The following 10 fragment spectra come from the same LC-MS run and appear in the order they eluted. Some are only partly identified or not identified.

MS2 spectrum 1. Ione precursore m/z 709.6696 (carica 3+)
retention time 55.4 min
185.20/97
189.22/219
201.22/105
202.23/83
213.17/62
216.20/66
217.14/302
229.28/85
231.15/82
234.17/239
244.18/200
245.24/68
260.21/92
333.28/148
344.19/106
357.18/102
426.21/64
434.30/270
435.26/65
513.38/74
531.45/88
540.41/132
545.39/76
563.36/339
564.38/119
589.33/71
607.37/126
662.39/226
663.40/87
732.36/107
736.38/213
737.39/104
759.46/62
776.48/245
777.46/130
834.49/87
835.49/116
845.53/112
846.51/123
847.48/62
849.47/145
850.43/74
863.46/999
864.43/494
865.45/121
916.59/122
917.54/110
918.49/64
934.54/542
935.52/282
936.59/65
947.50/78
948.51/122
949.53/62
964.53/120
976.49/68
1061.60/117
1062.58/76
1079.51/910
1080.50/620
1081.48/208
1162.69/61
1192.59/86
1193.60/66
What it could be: {"SEMKMEIDDLASNVETVSK isolated at M+1": "60%", "SEMKMEIDDLASN(deam)VETVSK": "25%", "anything else": "15%"}
Deamidation and a 13C precursor both add about 1 Da.
Matched peaks, taking the likeliest candidate:
189.22 → a2
216.20 → y2-H2O
217.14 → b2
234.17 → y2
333.28 → y3
434.30 → y4
435.26 → y4 isotope
531.45 → b9-H2O^2
540.41 → b9^2
545.39 → y5-H2O
563.36 → y5
564.38 → y5 isotope
589.33 → b5-H2O
607.37 → b5
662.39 → y6
663.40 → y6 isotope
736.38 → b6
737.39 → b6 isotope
759.46 → y7-NH3
776.48 → y7
777.46 → y7 isotope
845.53 → y8-H2O
846.51 → y8-NH3
847.48 → y8-NH3 isotope
849.47 → b7
850.43 → b7 isotope
863.46 → y8
864.43 → y8 isotope
934.54 → y9
935.52 → y9 isotope
964.53 → b8
1079.51 → b9
1080.50 → b9 isotope
1162.69 → y11
1192.59 → b10
1193.60 → b10 isotope

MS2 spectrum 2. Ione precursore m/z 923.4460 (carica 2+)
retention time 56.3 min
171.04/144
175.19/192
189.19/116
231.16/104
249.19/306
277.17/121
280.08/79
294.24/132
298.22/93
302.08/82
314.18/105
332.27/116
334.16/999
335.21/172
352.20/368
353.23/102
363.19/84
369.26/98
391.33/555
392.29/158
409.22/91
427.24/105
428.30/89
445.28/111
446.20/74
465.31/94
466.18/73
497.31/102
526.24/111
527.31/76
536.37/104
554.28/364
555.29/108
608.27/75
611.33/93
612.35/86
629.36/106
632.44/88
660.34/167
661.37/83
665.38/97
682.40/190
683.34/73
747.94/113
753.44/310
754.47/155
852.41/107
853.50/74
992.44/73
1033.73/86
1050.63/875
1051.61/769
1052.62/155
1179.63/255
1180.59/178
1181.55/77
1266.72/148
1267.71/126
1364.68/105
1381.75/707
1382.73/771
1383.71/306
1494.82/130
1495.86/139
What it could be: {"STYLNSEPTVAQ(deam)YPFK": "85%", "anything else": "15%"}
Monoisotopic mass: 1844.8832 Da
Matched peaks:
171.04 → b2-H2O
189.19 → b2
277.17 → y2-NH3
294.24 → y2
334.16 → b3-H2O
352.20 → b3
353.23 → b3 isotope
391.33 → y3
392.29 → y3 isotope
465.31 → b4
526.24 → y9^2
536.37 → y4-H2O
554.28 → y4
555.29 → y4 isotope
665.38 → y5-H2O
682.40 → y12-H2O^2
747.94 → y13^2
754.47 → y6
853.50 → y7
1051.61 → y9
1052.62 → y9 isotope
1267.71 → y11
1364.68 → y12-NH3
1381.75 → y12
1494.82 → y13
1495.86 → y13 isotope

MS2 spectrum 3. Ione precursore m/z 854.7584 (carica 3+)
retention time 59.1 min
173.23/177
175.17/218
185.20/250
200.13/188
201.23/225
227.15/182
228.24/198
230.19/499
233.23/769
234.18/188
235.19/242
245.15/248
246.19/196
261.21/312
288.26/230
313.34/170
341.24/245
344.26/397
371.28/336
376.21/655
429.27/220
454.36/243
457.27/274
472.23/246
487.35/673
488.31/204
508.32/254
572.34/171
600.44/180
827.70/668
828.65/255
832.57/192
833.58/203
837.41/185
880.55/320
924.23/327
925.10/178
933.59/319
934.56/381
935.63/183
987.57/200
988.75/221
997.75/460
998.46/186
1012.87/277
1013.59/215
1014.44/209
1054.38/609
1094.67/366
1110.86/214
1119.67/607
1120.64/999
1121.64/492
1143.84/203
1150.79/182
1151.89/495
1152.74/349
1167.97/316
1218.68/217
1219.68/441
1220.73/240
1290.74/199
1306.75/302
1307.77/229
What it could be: {"PYDYGALEPHINAQIMQLHHSK": "99%"}
Monoisotopic mass: 2561.2485 Da
Matched peaks:
233.23 → a2
234.18 → y2
261.21 → b2
371.28 → y3
376.21 → b3
508.32 → y4
572.34 → b10^2
827.70 → y14^2
880.55 → y7
1012.87 → y18^2
1121.64 → y9
1151.89 → y20^2
1306.75 → y11
1307.77 → y11 isotope

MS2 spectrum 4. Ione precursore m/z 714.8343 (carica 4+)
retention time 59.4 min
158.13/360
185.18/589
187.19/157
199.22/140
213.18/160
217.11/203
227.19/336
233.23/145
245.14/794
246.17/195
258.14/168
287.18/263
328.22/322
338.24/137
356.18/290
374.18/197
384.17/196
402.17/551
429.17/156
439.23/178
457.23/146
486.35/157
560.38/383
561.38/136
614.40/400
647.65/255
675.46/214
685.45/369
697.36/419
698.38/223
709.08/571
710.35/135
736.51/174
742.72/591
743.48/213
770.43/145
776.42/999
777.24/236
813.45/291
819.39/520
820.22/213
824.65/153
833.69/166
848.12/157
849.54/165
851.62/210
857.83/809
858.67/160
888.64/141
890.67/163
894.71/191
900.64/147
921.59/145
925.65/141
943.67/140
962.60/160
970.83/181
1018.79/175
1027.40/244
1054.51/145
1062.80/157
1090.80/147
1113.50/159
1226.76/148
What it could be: no confident match

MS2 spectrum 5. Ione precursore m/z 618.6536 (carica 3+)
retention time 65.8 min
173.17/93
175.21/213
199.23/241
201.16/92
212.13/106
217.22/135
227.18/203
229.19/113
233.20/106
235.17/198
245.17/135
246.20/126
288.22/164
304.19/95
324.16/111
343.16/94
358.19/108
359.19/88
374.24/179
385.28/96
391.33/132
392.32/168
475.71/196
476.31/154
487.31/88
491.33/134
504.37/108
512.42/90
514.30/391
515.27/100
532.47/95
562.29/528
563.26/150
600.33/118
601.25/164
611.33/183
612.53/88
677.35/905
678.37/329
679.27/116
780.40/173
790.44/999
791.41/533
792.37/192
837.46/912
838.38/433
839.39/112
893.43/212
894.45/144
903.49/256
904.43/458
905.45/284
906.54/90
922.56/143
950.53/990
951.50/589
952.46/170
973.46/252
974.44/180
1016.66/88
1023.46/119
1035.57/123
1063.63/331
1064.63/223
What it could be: {"DRLEPPELILDANMAR isolated at M+1": "55%", "anything else": "45%"}
Matched peaks:
175.21 → y1
229.19 → y2-NH3
246.20 → y2
385.28 → b3
475.71 → b8^2
491.33 → y4
514.30 → b4
515.27 → b4 isotope
532.47 → b9^2
562.29 → y5
563.26 → y5 isotope
611.33 → b5
677.35 → y6
678.37 → y6 isotope
790.44 → y7
837.46 → b7
838.38 → b7 isotope
903.49 → y8
950.53 → b8
951.50 → b8 isotope
1016.66 → y9
1063.63 → b9
1064.63 → b9 isotope

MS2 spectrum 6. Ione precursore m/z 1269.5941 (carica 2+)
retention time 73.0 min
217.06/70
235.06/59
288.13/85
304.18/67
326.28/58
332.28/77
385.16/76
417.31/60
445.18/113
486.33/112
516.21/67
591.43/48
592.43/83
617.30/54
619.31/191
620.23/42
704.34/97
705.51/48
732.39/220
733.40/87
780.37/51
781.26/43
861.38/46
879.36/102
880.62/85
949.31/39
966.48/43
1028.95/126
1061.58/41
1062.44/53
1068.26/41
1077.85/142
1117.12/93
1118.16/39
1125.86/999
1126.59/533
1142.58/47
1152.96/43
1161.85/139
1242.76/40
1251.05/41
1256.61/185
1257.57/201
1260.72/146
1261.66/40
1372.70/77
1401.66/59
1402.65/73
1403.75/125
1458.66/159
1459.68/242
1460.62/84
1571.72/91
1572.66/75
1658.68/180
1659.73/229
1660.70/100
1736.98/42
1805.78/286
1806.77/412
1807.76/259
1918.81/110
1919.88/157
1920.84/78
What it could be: {"SEAPPHIFSISDNAYQ(-nh3)YMLTDR": "20%", "SEAPPHIFSISDN(-nh3)AYQYMLTDR": "15%", "anything else": "65%"}
Localization is not certain.
Matched peaks, taking the likeliest candidate:
217.06 → b2
288.13 → b3
385.16 → b4
486.33 → y4-H2O
591.43 → a6
617.30 → y5-H2O
619.31 → b6
620.23 → b6 isotope
704.34 → a7
732.39 → b7
733.40 → b7 isotope
780.37 → y6-H2O
861.38 → b8-H2O
879.36 → b8
966.48 → b9
1028.95 → y17^2
1061.58 → b10-H2O
1077.85 → y18^2
1117.12 → y19-H2O^2
1125.86 → y19^2
1161.85 → y20^2
1257.57 → y10
1260.72 → parent-H2O^2
1372.70 → y11
1459.68 → y12
1460.62 → y12 isotope
1659.73 → y14
1660.70 → y14 isotope
1806.77 → y15
1807.76 → y15 isotope
1919.88 → y16
1920.84 → y16 isotope

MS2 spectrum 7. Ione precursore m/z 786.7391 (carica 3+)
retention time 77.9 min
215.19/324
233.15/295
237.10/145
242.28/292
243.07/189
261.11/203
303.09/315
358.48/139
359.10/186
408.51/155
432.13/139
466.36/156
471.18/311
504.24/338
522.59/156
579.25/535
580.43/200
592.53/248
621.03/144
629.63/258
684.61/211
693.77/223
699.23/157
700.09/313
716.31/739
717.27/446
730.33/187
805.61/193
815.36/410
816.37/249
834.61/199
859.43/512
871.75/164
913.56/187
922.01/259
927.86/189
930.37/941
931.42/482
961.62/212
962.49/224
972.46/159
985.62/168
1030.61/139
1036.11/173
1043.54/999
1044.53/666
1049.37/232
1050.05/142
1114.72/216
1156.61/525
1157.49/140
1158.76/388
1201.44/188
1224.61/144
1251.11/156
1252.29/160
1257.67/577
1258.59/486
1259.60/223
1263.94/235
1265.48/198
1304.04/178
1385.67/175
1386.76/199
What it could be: {"MEKDLLELQTLIDVHFEQ(deam)R": "70%", "MEKDLLELQ(deam)TLIDVHFEQR": "10%", "anything else": "20%"}
Localization is not certain.
Matched peaks, taking the likeliest candidate:
233.15 → a2
261.11 → b2
466.36 → y7^2
504.24 → b4
579.25 → y9^2
592.53 → b10-H2O^2
693.77 → y11^2
699.23 → y5-H2O
700.09 → y17^3
730.33 → b6
815.36 → y13^2
816.37 → y6
859.43 → b7
871.75 → y14^2
927.86 → y15^2
931.42 → y7
972.46 → b8
985.62 → y16^2
1044.53 → y8
1050.05 → y17^2
1386.76 → y11

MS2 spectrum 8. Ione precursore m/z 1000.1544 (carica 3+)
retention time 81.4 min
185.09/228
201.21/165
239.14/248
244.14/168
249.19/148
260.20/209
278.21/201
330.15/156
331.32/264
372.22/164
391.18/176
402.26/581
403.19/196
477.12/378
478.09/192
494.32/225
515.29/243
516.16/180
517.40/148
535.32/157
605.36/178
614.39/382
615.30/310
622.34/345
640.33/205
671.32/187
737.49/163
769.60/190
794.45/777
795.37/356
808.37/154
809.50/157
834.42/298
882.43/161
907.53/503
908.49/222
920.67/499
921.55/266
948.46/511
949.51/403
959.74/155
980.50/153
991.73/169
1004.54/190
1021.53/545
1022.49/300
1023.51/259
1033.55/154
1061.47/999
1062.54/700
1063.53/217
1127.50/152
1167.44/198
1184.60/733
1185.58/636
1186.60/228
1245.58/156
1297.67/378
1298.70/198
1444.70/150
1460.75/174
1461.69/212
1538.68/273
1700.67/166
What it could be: {"THYIVGYN(deam)LPSYEYLYNLGDQYALK": "45%", "THYIVGYNLPSYEYLYN(deam)LGDQYALK": "20%", "THYIVGYNLPSYEYLYNLGDQYALK isolated at M+1": "20%", "anything else": "15%"}
Matched peaks, taking the likeliest candidate:
239.14 → b2
260.20 → y2
331.32 → y3
402.26 → b3
403.19 → b3 isotope
494.32 → y4
515.29 → b4
605.36 → y5-NH3
614.39 → b5
622.34 → y5
671.32 → b6
737.49 → y6
794.45 → y7
795.37 → y7 isotope
834.42 → b7
907.53 → y8
908.49 → y8 isotope
920.67 → y15^2
980.50 → b16-H2O^2
1004.54 → y9-NH3
1021.53 → y9
1022.49 → y9 isotope
1184.60 → y10
1185.58 → y10 isotope
1297.67 → y11
1298.70 → y11 isotope
1460.75 → y12
1538.68 → b13

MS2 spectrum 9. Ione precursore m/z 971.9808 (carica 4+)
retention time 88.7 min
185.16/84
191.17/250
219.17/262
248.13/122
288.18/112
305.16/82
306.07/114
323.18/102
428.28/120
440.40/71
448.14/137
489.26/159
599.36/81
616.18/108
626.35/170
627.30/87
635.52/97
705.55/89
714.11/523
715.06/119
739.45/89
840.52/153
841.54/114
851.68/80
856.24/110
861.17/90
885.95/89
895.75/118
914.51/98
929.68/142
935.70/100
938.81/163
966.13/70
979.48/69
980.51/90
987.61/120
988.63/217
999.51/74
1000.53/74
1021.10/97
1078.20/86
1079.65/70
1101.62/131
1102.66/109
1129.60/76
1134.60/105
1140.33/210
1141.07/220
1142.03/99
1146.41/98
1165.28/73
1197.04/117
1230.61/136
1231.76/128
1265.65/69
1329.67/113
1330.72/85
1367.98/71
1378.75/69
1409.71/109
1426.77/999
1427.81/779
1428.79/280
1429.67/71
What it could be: {"SMSC(cam)PSTGLTEDILTHIGNVASSVPVENFTIHGGLSR isolated at M+1": "65%", "SMSC(cam)PSTGLTEDILTHIGN(deam)VASSVPVENFTIHGGLSR": "20%", "anything else": "15%"}
Deamidation and a 13C precursor both add about 1 Da.
Matched peaks, taking the likeliest candidate:
191.17 → a2
219.17 → b2
288.18 → b3-H2O
306.07 → b3
448.14 → b4-H2O
489.26 → y5
626.35 → y6
627.30 → y6 isotope
714.11 → y13^2
739.45 → y7
840.52 → y8
885.95 → y17^2
935.70 → y18^2
987.61 → y9
988.63 → y28^3
1021.10 → y20^2
1101.62 → y10
1102.66 → y10 isotope
1140.33 → y33^3
1146.41 → y22^2
1197.04 → y23^2
1230.61 → y11
1231.76 → y11 isotope
1329.67 → y12
1330.72 → y12 isotope
1409.71 → y13-NH3
1426.77 → y13
1427.81 → y13 isotope

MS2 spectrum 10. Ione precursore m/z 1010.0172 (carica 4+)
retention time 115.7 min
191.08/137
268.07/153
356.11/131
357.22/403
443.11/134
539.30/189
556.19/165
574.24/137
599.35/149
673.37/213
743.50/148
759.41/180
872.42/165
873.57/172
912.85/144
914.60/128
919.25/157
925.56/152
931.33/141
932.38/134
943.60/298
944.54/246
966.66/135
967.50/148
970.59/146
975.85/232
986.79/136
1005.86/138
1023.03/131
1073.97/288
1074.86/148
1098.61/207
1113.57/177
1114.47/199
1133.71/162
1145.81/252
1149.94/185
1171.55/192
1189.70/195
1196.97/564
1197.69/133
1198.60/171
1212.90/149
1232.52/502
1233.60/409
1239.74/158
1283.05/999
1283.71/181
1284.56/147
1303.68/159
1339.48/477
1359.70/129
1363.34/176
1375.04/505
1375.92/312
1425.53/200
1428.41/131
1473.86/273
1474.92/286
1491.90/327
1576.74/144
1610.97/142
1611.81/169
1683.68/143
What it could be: {"SMQGGLVGNDETVALTAFVTIALHHGLAVFQDEGAEPLK isolated at M+1": "70%", "anything else": "30%"}
Matched peaks:
191.08 → a2
357.22 → y3
443.11 → b5-H2O
539.30 → y5-H2O
556.19 → b6-H2O
574.24 → b6
673.37 → b7
743.50 → y7
931.33 → y17^2 or a10
966.66 → y18^2
1023.03 → y19^2
1073.97 → y20^2
1133.71 → y10
1171.55 → b12-H2O
1189.70 → b12
1196.97 → y22^2
1232.52 → y11 or y23^2
1283.05 → y24^2
1303.68 → y12
1339.48 → y25^2
1359.70 → b14
1375.04 → y26^2
1473.86 → y14
1474.92 → y28^2
1610.97 → y15
1611.81 → y15 isotope

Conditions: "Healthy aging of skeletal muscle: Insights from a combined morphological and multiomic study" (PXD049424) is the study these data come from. Biological source: Homo sapiens. Label-free proteomic profiling of healthy human skeletal muscle biopsies from two groups, to describe molecular differences in muscle under physiological conditions. The proteomes of the two groups were compared as part of a combined morphological, transcriptomic and proteomic study. Conditions of this sample: material: skeletal muscle biopsy; clinical group: healthy (no neuromuscular disorder); extract: whole tissue protein lysate, tryptic digest. The proteins underwent trypsin digestion. Fragmentation was carried out by HCD, with Orbitrap Fusion Lumos as the instrument. Fragment tolerance: 0.5 m/z.